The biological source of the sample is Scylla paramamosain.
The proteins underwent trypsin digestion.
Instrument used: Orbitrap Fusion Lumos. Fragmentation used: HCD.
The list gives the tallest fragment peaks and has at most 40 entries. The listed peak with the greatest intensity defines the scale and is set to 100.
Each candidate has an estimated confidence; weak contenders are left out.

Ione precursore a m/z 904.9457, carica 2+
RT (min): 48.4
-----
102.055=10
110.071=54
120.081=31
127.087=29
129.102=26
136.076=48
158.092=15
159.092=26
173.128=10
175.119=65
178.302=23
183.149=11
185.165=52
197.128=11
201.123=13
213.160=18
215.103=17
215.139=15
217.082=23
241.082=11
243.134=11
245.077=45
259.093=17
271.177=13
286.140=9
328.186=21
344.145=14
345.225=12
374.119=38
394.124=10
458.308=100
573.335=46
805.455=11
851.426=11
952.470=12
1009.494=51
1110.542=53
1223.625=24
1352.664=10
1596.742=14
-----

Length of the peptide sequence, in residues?
It has 16 residues.

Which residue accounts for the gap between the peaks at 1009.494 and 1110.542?
They sit 101.048 apart, and that matches threonine (T) (residue mass 101.048).

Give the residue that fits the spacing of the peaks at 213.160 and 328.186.
The residue matching the gap of 115.026 is aspartate (D), residue mass 115.027.

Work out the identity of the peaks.
175.119 = y1, 345.225 = y3, 458.308 = y4, 573.335 = y5, 851.426 = y7, 952.470 = y8, 1009.494 = y9, 1110.542 = y10, 1223.625 = y11, 1352.664 = y12, 1596.742 = y14, 213.160 = b2, 328.186 = b3, 158.092 = y1-NH3, 271.177 = y2-NH3, 185.165 = a2, 197.128 = int(LT-H2O), 215.103 = int(VD), 215.139 = int(LT), 217.082 = int(DE-CO), 241.082 = int(EE-H2O), 243.134 = int(EL), 245.077 = int(DE), 259.093 = int(EE), 286.140 = int(DLG), 344.145 = int(VDE), 374.119 = int(DEE), 394.124 = int(YDD), 102.055 = immonium E, 136.076 = immonium Y

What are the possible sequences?
IVDEELTGTYDDLGLR - high, 99%

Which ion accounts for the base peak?
That peak, m/z 458.308, is y4: the last 4 residues (LGLR), charge 1+.

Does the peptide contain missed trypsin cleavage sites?
Missed cleavages: none.